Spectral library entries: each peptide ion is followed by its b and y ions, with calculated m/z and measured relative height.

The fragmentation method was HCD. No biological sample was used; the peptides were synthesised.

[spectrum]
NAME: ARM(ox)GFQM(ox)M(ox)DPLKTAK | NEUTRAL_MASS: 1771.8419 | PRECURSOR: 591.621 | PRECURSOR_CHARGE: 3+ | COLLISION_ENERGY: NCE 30
147.113,41 (y1)
218.150,17 (y2)
228.146,7 (b2)
319.198,31 (y3)
329.218,66 (y6++)
354.168,24 (b6++)
375.181,3 (b3)
386.732,3 (y7++)
427.686,34 (b7++)
432.202,10 (b4)
447.293,21 (y4)
460.250,14 (y8++)
501.204,7 (b8++)
533.767,21 (y9++)
558.717,17 (b9++)
560.377,10 (y5)
579.271,38 (b5)
597.797,3 (y10++)
607.244,7 (b10++)
657.429,100 (y6)
707.329,45 (b6)
772.456,31 (y7)
773.359,7 (y13++)
778.357,10 (b13++)
813.875,10 (b14++)
854.365,10 (b7)
919.492,14 (y8)
1066.527,7 (y9)
1116.427,10 (b9)

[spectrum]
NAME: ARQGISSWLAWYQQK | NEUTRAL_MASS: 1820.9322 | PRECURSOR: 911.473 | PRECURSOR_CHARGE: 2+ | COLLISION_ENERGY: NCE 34
147.113,17 (y1)
228.146,7 (b2)
275.171,23 (y2)
356.204,3 (b3)
403.230,12 (y3)
413.226,2 (b4)
443.730,6 (b8++)
500.272,8 (b9++)
526.310,9 (b5)
535.791,7 (b10++)
566.293,35 (y4)
613.342,7 (b6)
628.830,7 (b11++)
700.374,11 (b7)
710.362,4 (b12++)
752.373,16 (y5)
774.391,2 (b13++)
823.410,15 (y6)
886.453,31 (b8)
936.494,5 (y7)
999.537,33 (b9)
1070.574,100 (b10)
1122.573,2 (y8)
1209.605,2 (y9)
1256.653,46 (b11)
1296.637,3 (y10)
1419.717,26 (b12)
1466.743,2 (y12)
1547.775,21 (b13)
1675.834,3 (b14)

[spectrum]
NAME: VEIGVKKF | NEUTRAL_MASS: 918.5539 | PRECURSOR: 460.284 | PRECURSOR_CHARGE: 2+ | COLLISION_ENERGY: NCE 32
166.086,48 (y1)
229.118,100 (b2)
289.687,4 (y5++)
294.181,29 (y2)
346.229,19 (y6++)
399.224,8 (b4)
410.750,5 (y7++)
422.276,35 (y3)
521.345,8 (y4)
578.366,51 (y5)
691.450,61 (y6)
820.493,21 (y7)

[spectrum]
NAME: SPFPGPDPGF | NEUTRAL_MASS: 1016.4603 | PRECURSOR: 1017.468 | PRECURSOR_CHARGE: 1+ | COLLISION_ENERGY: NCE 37
166.086,2 (y1)
185.092,18 (b2)
223.108,4 (y2)
320.160,100 (y3)
332.160,9 (b3)
429.213,3 (b4)
435.187,9 (y4)
486.235,3 (b5)
532.240,8 (y5)
589.262,8 (y6)
686.314,27 (y7)
698.314,1 (b7)
833.383,3 (y8)